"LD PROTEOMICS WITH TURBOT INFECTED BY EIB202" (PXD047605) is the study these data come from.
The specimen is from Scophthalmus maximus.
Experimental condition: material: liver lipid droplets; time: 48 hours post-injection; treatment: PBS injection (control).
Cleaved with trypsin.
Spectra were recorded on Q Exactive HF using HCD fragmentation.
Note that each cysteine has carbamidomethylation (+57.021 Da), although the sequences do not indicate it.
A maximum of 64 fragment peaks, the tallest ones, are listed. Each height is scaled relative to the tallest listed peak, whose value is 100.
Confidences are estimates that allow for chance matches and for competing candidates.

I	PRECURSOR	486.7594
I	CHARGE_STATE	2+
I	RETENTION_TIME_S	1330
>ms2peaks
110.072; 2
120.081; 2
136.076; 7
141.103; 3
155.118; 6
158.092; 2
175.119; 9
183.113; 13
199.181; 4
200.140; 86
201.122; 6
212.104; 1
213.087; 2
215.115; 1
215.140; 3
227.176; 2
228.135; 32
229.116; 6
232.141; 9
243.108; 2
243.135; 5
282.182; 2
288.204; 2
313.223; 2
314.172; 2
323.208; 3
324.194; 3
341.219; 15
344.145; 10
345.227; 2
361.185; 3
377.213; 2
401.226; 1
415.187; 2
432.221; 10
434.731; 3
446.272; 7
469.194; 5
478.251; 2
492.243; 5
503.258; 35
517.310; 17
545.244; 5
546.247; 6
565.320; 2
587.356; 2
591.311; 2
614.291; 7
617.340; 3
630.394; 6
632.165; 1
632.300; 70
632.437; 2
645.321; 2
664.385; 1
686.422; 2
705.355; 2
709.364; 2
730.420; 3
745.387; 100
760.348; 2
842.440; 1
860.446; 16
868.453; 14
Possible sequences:
* NLLEAAEGR (confidence 99%)
Monoisotopic mass: 971.5036 Da
Matched intensity: 69%
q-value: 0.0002
Order taken from the database: N1-L2
Marked peaks: 158.092 (y1-NH3); 175.119 (y1); 199.181 (internal LL-CO); 200.140 (a2); 215.115 (y2-NH3); 215.140 (internal LE-CO); 227.176 (internal LL); 228.135 (b2); 232.141 (y2); 243.135 (internal LE); 313.223 (a3); 314.172 (internal LEA); 323.208 (b3-H2O); 324.194 (b3-NH3); 341.219 (b3); 361.185 (y3); 432.221 (y4); 478.251 (precursor-NH3++); 503.258 (y5); 614.291 (y6-H2O); 632.300 (y6); 745.387 (y7)